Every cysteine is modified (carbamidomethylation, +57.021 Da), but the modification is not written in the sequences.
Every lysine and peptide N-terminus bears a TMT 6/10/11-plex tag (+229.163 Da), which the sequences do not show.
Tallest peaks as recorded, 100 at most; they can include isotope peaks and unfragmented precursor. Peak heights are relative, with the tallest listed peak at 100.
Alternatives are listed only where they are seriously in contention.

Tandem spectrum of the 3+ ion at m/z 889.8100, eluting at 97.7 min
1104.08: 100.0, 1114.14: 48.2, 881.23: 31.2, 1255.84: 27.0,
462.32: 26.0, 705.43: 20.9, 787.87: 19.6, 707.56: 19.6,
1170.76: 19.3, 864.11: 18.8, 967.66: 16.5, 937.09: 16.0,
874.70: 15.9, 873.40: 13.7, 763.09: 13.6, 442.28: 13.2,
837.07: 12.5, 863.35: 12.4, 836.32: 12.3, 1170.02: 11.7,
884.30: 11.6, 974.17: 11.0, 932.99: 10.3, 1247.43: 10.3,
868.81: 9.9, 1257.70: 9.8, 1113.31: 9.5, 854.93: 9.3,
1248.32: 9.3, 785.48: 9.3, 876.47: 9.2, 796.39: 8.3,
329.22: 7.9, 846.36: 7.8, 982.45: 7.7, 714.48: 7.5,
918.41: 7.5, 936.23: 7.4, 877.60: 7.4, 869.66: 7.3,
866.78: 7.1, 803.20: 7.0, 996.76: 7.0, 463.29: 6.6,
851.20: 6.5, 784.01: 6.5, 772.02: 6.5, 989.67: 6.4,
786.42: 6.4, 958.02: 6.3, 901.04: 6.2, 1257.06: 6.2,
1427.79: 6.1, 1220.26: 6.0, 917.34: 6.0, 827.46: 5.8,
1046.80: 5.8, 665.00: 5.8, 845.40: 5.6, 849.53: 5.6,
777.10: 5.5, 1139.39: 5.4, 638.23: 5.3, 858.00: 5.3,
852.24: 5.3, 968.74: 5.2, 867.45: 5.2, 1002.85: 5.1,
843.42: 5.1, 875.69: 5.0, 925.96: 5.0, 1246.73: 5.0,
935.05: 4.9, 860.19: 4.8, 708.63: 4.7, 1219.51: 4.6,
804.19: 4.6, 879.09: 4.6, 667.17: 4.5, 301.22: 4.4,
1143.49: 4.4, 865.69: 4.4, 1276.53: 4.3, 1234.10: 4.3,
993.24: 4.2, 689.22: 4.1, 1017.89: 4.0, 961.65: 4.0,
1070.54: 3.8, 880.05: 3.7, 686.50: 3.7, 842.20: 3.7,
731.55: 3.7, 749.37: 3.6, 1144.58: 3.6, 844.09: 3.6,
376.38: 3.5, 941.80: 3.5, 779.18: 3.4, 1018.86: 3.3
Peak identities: 329.22 b(1), 442.28 b(2), 462.32 y(4), 463.29 y(4) isotope, 705.43 y(6), 707.56 y(12)^2, 763.09 b(11)^2 or y(13)-18^2, 772.02 y(13)^2, 796.39 b(5), 836.32 y(14)^2, 849.53 b(6)-18, 876.47 b(13)^2, 884.30 precursor-18^3, 901.04 y(15)^2, 932.99 b(14)^2, 996.76 b(7), 1104.08 b(17)^2, 1170.02 y(20)^2, 1247.43 b(20)^2
Best hit: VLPQEAEEENRLLLVQDASER (confidence 99%)
Chemical formula: C111[13C]4H192N31[15N]O40
Share of listed intensity explained: 32%
Backbone bonds with an ion: 12 of 20
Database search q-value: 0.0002
Protein's organism: Mus musculus
Residues the ladder does not order: P3-E5, N10-L13, Q16-D17, A18-E20

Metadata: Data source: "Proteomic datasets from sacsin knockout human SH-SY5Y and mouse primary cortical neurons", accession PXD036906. This one is from Mus musculus. Lysates acetone precipitated, reduced, alkylated, trypsin digested, TMT labelled and mixed, high pH reversed-phase fractionated into 24 concatenated fractions; nanoLC C18 on Orbitrap Fusion Lumos in SPS-MS3 mode. Enzymatic digestion was performed using trypsin. Precursors were fragmented using CID. Fragment m/z values are accurate only to about 0.5.